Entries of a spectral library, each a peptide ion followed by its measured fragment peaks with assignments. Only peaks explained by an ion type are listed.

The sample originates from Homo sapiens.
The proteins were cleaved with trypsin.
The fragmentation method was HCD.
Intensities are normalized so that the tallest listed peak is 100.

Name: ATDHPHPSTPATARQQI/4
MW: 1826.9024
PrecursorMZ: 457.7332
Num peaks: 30
101.071 16 imm Q
110.071 28 imm H
132.102 37 y(1)
141.102 10 internal PA-CO
145.097 33 a(2)
155.082 11 b(2)-H2O
169.097 9 internal PA
173.092 23 b(2)
207.124 11 internal HP-CO
235.118 38 internal HP
242.151 9 y(2)-H2O
243.134 15 y(2)-NH3
253.094 13 internal DH
397.181 15 a(4)
413.185 33 b(8)-H2O++
422.189 26 b(8)++
425.177 25 b(4)
463.709 100 b(9)-H2O++
472.714 91 b(9)++
512.234 14 b(10)-H2O++
527.294 23 y(4)-NH3
544.318 16 y(4)
556.758 31 b(11)++
598.336 35 y(5)-NH3
615.356 25 y(5)
659.289 66 b(6)
699.379 34 y(6)-NH3
716.402 20 y(6)
926.405 18 b(9)-H2O
944.423 18 b(9)
How sure: 99%